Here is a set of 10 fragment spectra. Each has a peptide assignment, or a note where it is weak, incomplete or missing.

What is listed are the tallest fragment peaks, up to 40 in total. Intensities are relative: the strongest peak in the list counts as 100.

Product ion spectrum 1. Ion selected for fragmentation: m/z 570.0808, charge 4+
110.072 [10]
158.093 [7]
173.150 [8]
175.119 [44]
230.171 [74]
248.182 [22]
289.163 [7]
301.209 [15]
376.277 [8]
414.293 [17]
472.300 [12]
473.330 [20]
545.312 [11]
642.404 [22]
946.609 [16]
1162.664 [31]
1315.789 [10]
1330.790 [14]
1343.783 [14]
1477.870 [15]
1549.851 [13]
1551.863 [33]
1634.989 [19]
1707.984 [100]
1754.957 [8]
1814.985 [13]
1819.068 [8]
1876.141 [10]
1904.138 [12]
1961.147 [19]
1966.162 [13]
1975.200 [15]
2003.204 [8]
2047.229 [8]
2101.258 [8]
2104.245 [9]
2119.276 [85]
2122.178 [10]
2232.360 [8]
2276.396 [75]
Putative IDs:
#1 (tmt)-DIIK(tmt)EASEASK(tmt)ENR (60%)
#2 none of these (40%)
Assignments: 175.119: y1, 289.163: y2, 158.093: y1-NH3, 230.171: whole tag

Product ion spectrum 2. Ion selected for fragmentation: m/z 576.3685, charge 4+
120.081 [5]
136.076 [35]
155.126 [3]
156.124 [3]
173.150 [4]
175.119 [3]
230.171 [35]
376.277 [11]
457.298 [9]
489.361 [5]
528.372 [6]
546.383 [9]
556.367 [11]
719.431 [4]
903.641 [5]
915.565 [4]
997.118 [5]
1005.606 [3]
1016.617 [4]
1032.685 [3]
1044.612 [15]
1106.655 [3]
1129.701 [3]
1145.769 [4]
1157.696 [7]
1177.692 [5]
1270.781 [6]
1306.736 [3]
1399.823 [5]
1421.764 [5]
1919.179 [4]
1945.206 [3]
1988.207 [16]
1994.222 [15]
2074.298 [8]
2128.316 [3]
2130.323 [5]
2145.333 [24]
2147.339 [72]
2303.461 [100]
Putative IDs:
#1 (tmt)-GAK(tmt)AEEILEK(tmt)GLK(tmt) (99%)
PTMs: a TMT 6/10/11-plex tag on the N-terminus, a TMT 6/10/11-plex tag on K3, a TMT 6/10/11-plex tag on K10 and a TMT 6/10/11-plex tag on K13 | Formula: C93[13C]16H188N20[15N]4O28 | Monoisotopic mass: 2301.4443 Da | Precursor error: +0.3 ppm | Taxon: Homo sapiens
Assignments: 376.277: y1, 489.361: y2, 546.383: y3, 903.641: y4, 1032.685: y5, 1145.769: y6, 915.565: b5, 1044.612: b6, 1157.696: b7, 1270.781: b8, 1399.823: b9, 528.372: y3-H2O, 1016.617: a6, 1129.701: a7, 230.171: whole tag

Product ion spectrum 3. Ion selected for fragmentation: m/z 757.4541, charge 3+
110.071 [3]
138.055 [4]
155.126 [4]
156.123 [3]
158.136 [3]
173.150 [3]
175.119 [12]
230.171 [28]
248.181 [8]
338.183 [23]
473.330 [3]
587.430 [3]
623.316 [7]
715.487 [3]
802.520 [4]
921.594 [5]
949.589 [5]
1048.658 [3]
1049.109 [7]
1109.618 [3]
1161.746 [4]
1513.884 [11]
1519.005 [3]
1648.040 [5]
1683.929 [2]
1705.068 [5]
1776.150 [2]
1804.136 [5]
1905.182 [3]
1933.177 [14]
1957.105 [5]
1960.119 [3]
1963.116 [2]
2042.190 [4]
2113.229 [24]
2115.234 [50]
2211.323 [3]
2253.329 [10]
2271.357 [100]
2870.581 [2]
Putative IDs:
#1 (tmt)-K(tmt)QSFVLK(tmt)EGVEYR (99%)
PTMs: a TMT 6/10/11-plex tag on the N-terminus, a TMT 6/10/11-plex tag on K1 and a TMT 6/10/11-plex tag on K7 | Formula: C96[13C]12H175N22[15N]3O27 | Monoisotopic mass: 2269.3403 Da | Precursor error: +0.1 ppm | Taxon: Homo sapiens
Assignments: 175.119: y1, 338.183: y2, 623.316: y5, 1109.618: y7, 1683.929: y12, 587.430: b1, 715.487: b2, 802.520: b3, 949.589: b4, 1048.658: b5, 1161.746: b6, 1519.005: b7, 1648.040: b8, 1705.068: b9, 1804.136: b10, 1933.177: b11, 921.594: a4, 1776.150: a10, 1905.182: a11, 230.171: whole tag

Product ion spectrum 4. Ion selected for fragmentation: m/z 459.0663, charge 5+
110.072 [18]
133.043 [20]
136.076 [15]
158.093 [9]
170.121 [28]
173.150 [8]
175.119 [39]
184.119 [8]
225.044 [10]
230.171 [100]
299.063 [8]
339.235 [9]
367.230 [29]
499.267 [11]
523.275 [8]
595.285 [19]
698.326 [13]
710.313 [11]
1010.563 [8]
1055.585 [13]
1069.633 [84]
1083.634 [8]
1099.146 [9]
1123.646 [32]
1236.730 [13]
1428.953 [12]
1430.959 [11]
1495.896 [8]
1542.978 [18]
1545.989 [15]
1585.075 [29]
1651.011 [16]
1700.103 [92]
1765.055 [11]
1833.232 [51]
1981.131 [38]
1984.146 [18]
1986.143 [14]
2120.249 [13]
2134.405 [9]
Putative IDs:
#1 (tmt)-HC(cam)NGK(tmt)LGSYK(tmt)INGR (99%)
PTMs: a TMT 6/10/11-plex tag on the N-terminus, carbamidomethylation on C2, a TMT 6/10/11-plex tag on K5 and a TMT 6/10/11-plex tag on K10 | Formula: C91[13C]12H170N27[15N]3O26S | Monoisotopic mass: 2290.2937 Da | Precursor error: +0.6 ppm | Taxon: Homo sapiens
Assignments: 175.119: y1, 1123.646: y8, 1236.730: y9, 1651.011: y11, 1765.055: y12, 367.230: b1, 184.119: b1²⁺, 698.326: b4, 1055.585: b5, 158.093: y1-NH3, 339.235: a1, 499.267: a2, 110.072: immonium H, 133.043: immonium C(cam), 136.076: immonium Y, 230.171: whole tag

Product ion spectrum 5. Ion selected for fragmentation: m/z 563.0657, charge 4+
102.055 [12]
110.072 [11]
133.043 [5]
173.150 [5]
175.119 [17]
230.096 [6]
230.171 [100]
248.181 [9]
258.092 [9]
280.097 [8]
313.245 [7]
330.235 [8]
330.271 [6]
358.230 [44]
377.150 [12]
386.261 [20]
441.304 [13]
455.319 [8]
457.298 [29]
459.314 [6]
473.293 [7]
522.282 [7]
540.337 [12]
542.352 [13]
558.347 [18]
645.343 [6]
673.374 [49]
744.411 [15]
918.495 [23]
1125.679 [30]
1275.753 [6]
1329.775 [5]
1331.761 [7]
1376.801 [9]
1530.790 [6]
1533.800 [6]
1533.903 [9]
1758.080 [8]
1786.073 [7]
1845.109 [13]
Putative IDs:
#1 (tmt)-QVTDAETK(tmt)PK(tmt)SPC(cam)T (99%)
PTMs: a TMT 6/10/11-plex tag on the N-terminus, a TMT 6/10/11-plex tag on K8, a TMT 6/10/11-plex tag on K10 and carbamidomethylation on C13 | Formula: C88[13C]12H168N21[15N]3O31S | Monoisotopic mass: 2248.2342 Da | Precursor error: -0.2 ppm | Taxon: Homo sapiens
Assignments: 280.097: y2, 377.150: y3, 918.495: y6, 1275.753: y7, 1376.801: y8, 358.230: b1, 457.298: b2, 558.347: b3, 673.374: b4, 744.411: b5, 1331.761: b8, 1786.073: b10, 102.055: y1-H2O, 540.337: b3-H2O, 330.235: a1, 1758.080: a10, 230.096: int PC(cam)-CO, 258.092: int PC(cam), 441.304: int TK(tmt)-H2O, 455.319: int K(tmt)P, 459.314: int TK(tmt), 542.352: int PK(tmt)S, 133.043: immonium C(cam), 230.171: whole tag

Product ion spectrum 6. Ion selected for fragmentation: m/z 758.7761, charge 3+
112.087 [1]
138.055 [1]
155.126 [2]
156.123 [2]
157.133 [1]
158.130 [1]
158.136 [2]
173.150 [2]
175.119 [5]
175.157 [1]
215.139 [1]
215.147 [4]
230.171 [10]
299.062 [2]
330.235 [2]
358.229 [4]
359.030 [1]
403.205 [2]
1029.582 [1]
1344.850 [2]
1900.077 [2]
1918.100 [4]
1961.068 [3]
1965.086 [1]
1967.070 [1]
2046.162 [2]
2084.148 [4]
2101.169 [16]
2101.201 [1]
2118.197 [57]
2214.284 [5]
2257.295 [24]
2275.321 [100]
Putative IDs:
#1 (tmt)-QSEQVEK(tmt)NK(tmt)INNR (90%)
PTMs: a TMT 6/10/11-plex tag on the N-terminus, a TMT 6/10/11-plex tag on K7 and a TMT 6/10/11-plex tag on K9 | Formula: C88[13C]12H171N26[15N]3O30 | Monoisotopic mass: 2273.3060 Da | Precursor error: +0.2 ppm | Taxon: Homo sapiens
Assignments: 175.119: y1, 403.205: y3, 1344.850: y7, 358.229: b1, 1900.077: y12-NH3, 330.235: a1, 112.087: immonium R-NH3, 230.171: whole tag

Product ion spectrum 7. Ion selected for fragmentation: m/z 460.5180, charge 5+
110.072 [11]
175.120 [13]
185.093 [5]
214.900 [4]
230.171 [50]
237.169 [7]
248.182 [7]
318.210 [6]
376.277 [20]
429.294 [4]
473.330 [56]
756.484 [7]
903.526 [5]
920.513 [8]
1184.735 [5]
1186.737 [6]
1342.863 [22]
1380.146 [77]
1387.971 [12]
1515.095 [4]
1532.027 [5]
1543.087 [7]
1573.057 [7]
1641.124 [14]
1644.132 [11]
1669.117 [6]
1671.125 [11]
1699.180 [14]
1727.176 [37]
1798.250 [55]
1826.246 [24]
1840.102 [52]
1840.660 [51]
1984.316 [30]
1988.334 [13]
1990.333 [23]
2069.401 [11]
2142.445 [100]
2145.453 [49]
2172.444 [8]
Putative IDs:
#1 (tmt)-VK(tmt)K(tmt)AAK(tmt)PSVPK(tmt) (90%)
PTMs: a TMT 6/10/11-plex tag on the N-terminus, a TMT 6/10/11-plex tag on K2, a TMT 6/10/11-plex tag on K3, a TMT 6/10/11-plex tag on K6 and a TMT 6/10/11-plex tag on K11 | Formula: C93[13C]20H197N20[15N]5O23 | Monoisotopic mass: 2297.5537 Da | Precursor error: -0.0 ppm | Taxon: Homo sapiens
Assignments: 376.277: y1, 473.330: y2, 237.169: y2²⁺, 756.484: y5, 1543.087: b6, 1727.176: b8, 1826.246: b9, 1515.095: a6, 1699.180: a8, 1798.250: a9, 230.171: whole tag

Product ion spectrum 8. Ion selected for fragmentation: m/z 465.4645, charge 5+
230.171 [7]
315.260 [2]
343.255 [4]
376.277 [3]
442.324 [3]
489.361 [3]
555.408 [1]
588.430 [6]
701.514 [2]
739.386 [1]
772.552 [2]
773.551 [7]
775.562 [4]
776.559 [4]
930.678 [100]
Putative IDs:
#1 (tmt)-HSEPSK(tmt)LTFVGELAHGR (60%)
#2 (tmt)-M(ox)EPTYQLSRWTPVIK(tmt) (10%)
#3 none of these (30%)
The fragments do not clearly separate these candidates.
Assignments for the first candidate: 739.386: y7, 230.171: whole tag

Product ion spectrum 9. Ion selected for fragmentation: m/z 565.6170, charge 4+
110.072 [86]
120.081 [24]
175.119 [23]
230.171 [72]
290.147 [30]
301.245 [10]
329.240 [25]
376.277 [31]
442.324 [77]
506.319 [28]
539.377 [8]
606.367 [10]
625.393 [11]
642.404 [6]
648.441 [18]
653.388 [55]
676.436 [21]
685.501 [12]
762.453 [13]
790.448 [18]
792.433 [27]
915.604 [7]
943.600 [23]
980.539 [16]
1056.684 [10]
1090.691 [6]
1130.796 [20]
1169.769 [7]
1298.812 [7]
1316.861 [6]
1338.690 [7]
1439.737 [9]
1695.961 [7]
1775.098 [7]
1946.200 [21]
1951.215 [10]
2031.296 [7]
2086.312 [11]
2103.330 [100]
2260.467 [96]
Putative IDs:
#1 (tmt)-VK(tmt)QELLEEVK(tmt)K(tmt) (90%)
PTMs: a TMT 6/10/11-plex tag on the N-terminus, a TMT 6/10/11-plex tag on K2, a TMT 6/10/11-plex tag on K10 and a TMT 6/10/11-plex tag on K11 | Formula: C92[13C]16H187N19[15N]4O27 | Monoisotopic mass: 2258.4385 Da | Precursor error: +0.2 ppm | Taxon: Homo sapiens
Assignments: 376.277: y1, 1090.691: y5, 1316.861: y7, 329.240: b1, 943.600: b4, 1056.684: b5, 1169.769: b6, 1298.812: b7, 301.245: a1, 915.604: a4, 230.171: whole tag

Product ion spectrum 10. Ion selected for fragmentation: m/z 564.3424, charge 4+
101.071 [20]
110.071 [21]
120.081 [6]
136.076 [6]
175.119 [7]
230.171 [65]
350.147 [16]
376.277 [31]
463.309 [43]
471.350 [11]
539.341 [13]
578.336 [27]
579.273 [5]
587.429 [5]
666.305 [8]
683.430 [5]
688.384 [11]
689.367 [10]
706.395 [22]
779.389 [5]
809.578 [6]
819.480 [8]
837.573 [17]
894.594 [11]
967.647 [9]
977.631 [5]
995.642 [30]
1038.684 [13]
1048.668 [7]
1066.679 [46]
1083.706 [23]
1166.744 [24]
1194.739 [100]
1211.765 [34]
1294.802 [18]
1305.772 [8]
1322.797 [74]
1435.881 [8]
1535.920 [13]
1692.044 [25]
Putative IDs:
#1 (tmt)-K(tmt)LHGTAQQLLQDSK(tmt) (99%)
PTMs: a TMT 6/10/11-plex tag on the N-terminus, a TMT 6/10/11-plex tag on K1 and a TMT 6/10/11-plex tag on K14 | Formula: C91[13C]12H175N24[15N]3O28 | Monoisotopic mass: 2253.3414 Da | Precursor error: -0.4 ppm | Taxon: Homo sapiens
Assignments: 376.277: y1, 463.309: y2, 578.336: y3, 706.395: y4, 819.480: y5, 587.429: b1, 837.573: b3, 894.594: b4, 995.642: b5, 1066.679: b6, 1194.739: b7, 1322.797: b8, 1435.881: b9, 688.384: y4-H2O, 689.367: y4-NH3, 977.631: b5-H2O, 1048.668: b6-H2O, 1305.772: b8-NH3, 809.578: a3, 967.647: a5, 1038.684: a6, 1166.744: a7, 1294.802: a8, 101.071: immonium Q, 110.071: immonium H, 230.171: whole tag

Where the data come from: Sample: Homo sapiens. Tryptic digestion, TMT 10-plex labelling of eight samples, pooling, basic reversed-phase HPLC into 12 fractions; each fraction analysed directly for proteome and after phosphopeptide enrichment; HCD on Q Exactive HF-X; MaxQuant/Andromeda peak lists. Digestion of the proteins employed trypsin. Mass spectrometer used: Q Exactive HF-X. Fragment peaks have been charge-reduced to 1+ wherever their charge could be determined.